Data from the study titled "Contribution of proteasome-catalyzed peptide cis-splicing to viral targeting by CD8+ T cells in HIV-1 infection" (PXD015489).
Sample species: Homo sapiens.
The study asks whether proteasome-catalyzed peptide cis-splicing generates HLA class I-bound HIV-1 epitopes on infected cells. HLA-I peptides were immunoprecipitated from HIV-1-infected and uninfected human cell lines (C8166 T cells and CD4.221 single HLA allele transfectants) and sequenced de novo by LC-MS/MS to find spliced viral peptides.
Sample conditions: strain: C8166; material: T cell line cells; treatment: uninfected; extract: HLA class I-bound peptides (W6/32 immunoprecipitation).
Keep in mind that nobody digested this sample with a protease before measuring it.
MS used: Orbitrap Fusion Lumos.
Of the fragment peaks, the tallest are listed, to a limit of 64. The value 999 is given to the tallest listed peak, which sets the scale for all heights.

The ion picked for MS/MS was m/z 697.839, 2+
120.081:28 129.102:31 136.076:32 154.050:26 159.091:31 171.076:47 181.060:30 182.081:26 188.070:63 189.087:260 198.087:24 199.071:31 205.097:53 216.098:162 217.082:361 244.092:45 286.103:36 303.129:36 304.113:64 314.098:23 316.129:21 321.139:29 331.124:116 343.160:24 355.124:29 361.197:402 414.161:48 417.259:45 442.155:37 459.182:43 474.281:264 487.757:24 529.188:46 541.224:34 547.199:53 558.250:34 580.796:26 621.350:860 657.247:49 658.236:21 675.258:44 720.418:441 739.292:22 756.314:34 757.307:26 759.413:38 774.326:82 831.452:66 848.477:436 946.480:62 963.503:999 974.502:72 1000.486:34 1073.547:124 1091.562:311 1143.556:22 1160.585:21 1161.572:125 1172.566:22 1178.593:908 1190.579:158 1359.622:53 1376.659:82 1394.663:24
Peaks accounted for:
205.10 → y1
361.20 → y2
474.28 → y3
621.35 → y4
720.42 → y5
848.48 → y6
963.50 → y7
1091.56 → y8
1178.59 → y9
217.08 → b2
304.11 → b3
547.20 → b5
675.26 → b6
774.33 → b7
1190.58 → b10
831.45 → y6-NH3
946.48 → y7-NH3
1073.55 → y8-H2O
1160.59 → y9-H2O
1161.57 → y9-NH3
580.80 → y9-H2O++
199.07 → b2-H2O
286.10 → b3-H2O
414.16 → b4-H2O
529.19 → b5-H2O
657.25 → b6-H2O
658.24 → b6-NH3
756.31 → b7-H2O
1172.57 → b10-H2O
189.09 → a2
1394.66 → p
198.09 → internal-SQ-H2O
216.10 → internal-SQ
244.09 → internal-QD
331.12 → internal-SQD
343.16 → internal-DQV
417.26 → internal-FLR
459.18 → internal-SQDQ
120.08 → immonium F
159.09 → immonium W
Call: SESQDQVFLRW, 0.99
Explained intensity: 89%
Bond coverage: 9 of 10
Protein's organism: Homo sapiens